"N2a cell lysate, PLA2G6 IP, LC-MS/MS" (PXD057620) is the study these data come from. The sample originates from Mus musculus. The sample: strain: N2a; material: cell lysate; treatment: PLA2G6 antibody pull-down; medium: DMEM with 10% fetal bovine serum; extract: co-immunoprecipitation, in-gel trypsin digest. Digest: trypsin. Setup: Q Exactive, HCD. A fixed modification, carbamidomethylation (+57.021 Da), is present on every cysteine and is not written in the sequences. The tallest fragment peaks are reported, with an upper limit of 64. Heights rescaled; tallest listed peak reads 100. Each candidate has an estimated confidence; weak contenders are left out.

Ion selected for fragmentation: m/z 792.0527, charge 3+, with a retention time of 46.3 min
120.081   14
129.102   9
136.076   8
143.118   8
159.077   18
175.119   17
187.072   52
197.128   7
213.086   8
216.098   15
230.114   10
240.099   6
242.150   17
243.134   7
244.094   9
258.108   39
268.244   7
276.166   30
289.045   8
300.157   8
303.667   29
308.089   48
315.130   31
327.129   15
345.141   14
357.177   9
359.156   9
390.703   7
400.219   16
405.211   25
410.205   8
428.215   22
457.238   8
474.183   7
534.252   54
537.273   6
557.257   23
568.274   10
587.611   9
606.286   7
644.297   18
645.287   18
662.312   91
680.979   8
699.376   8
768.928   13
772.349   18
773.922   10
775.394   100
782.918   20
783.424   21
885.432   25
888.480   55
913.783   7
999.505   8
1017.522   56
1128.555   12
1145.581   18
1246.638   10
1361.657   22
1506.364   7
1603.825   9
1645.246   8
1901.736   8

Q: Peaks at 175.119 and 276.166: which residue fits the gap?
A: The residue matching the gap of 101.047 is threonine (T), residue mass 101.048.

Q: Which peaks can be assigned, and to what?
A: {"175.12": "y1", "276.17": "y2", "405.21": "y3", "534.25": "y4", "662.31": "y5", "775.39": "y6", "888.48": "y7", "1017.52": "y8", "1145.58": "y9", "1246.64": "y10", "1361.66": "y11", "187.07": "b2", "258.11": "b3", "315.13": "b4", "428.22": "b5", "557.26": "b6", "772.35": "b8", "885.43": "b9", "645.29": "y5-NH3", "999.51": "y8-H2O", "1128.56": "y9-NH3", "240.10": "b3-H2O", "410.21": "b5-H2O", "159.08": "a2", "230.11": "a3", "400.22": "a5", "216.10": "internal SQ", "242.15": "internal QL", "243.13": "internal LE", "244.09": "internal QD", "300.16": "internal GLE", "327.13": "internal ESQ-H2O", "345.14": "internal ESQ", "357.18": "internal LQD", "359.16": "internal TQE", "457.24": "internal SQLQ", "474.18": "internal DTQE"}

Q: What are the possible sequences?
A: DAAGLESQLQDTQELLQEETR
Confidence in the match: 99%
Runners-up: none close